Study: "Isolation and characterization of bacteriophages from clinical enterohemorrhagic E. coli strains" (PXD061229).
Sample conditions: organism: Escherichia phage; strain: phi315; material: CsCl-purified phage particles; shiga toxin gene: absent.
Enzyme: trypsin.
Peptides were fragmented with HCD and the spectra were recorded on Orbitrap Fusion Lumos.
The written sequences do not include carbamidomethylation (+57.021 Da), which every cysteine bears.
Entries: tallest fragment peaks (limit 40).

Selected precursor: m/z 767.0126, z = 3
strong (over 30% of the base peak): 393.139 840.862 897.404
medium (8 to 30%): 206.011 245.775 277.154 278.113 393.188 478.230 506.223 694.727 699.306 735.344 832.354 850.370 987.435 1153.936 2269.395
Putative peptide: YNDIIPADHCLHDVQDMSR (confidence 99%)
Modifications: only the fixed ones
Molecular formula: C96H147N29O33S2
Precursor error: +0.1 ppm
Explained intensity: 82%
Residues the ladder does not order: Y1-N2, P6-D8, H9-L11, V14-D16, M17-R19
Marked peaks:
* 278.113 = b2
* 393.139 = b3
* 393.188 = y3
* 478.230 = a4
* 506.223 = b4
* 699.306 = y11++
* 735.344 = y6
* 832.354 = y7-H2O
* 840.862 = y14++
* 850.370 = y7
* 897.404 = y15++
* 987.435 = y8